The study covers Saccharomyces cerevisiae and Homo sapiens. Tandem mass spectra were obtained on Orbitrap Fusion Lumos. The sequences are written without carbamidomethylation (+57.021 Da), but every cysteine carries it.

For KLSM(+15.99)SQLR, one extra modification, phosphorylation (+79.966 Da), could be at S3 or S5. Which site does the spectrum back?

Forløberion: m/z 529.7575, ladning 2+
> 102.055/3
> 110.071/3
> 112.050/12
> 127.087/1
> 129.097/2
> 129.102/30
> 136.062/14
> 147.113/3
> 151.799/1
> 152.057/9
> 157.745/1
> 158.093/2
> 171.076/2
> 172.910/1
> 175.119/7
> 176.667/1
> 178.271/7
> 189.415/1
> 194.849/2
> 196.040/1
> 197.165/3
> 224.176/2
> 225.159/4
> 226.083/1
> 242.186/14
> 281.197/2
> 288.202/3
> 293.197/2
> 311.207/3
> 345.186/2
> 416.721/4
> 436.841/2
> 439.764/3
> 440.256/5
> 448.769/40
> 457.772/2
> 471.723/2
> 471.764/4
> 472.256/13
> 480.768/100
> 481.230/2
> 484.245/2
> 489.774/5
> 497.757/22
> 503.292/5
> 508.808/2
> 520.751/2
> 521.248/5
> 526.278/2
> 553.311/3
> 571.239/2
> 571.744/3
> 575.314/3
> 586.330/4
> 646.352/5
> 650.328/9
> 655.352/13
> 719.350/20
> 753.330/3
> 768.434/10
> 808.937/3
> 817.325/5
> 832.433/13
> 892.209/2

Compatible with y(4) at 503.292 and y(5) at 650.328: S3. Not compatible: S5. The residue carrying it is S3: KLS(+79.97)M(+15.99)SQLR.

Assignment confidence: 0.99
Peak assignments: 480.768: prec-H3PO4^2+; 497.757: prec-CH4SO^2+; 719.350: y(6)-H3PO4; 242.186: b(2); 832.433: y(7)-H3PO4; 650.328: y(5); 175.119: y(1); 817.325: y(6); 521.248: prec-NH3^2+; 503.292: y(4); 416.721: y(7)-H3PO4^2+; 225.159: b(2)-NH3; 586.330: y(5)-CH4SO; 311.207: b(3)-H3PO4; 288.202: y(2); 753.330: y(6)-CH4SO; 520.751: prec-H2O^2+; 158.093: y(1)-NH3; 224.176: b(2)-H2O